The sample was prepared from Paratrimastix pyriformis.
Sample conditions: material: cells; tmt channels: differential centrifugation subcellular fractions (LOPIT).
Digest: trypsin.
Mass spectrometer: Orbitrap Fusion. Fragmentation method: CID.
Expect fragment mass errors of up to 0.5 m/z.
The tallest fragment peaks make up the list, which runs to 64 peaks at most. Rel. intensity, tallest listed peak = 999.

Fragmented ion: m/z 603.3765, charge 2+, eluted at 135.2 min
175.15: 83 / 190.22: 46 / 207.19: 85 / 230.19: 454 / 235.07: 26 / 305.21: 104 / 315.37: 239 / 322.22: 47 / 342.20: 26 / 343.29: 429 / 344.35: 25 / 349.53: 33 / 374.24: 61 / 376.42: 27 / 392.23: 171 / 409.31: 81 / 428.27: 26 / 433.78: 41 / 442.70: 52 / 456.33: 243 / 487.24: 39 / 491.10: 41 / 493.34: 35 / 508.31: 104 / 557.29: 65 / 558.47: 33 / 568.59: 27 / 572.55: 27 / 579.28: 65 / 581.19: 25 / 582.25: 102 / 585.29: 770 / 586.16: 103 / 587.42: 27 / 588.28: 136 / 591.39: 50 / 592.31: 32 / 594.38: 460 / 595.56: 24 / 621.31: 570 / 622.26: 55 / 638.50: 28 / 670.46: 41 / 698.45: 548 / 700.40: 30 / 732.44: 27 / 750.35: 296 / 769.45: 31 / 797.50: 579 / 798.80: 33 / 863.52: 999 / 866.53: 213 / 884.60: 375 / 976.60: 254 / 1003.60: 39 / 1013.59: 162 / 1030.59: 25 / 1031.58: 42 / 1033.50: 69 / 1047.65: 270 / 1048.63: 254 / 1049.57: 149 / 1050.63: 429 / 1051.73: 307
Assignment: [TMT6plex]-ILELVSFR (99%)
Precursor mass error: +0.2 ppm
Explained intensity: 67%
Bond coverage: 7 of 7
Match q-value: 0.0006
Protein: Trafficking protein particle complex subunit (PAPYR_1562, A0ABQ8URW5)
Position in protein: 67-74
Species: Paratrimastix pyriformis
Order not fixed by the main ion series: none
Fragment assignments: y1+ 175.15, y2-NH3+ 305.21, a1+ 315.37, y2+ 322.22, b1+ 343.29, y3-NH3+ 392.23, y3+ 409.31, a2+ 428.27, b2+ 456.33, y4+ 508.31, a3+ 557.29, b3+ 585.29, b3+ M+1 586.16, p-H2O++ 594.38, y5+ 621.31, y5+ M+1 622.26, a4+ 670.46, b4+ 698.45, y6-H2O+ 732.44, y6+ 750.35, b5+ 797.50, y7+ 863.52, b6-H2O+ 866.53, b6+ 884.60, a7+ 1003.60, b7-H2O+ 1013.59, b7+ 1031.58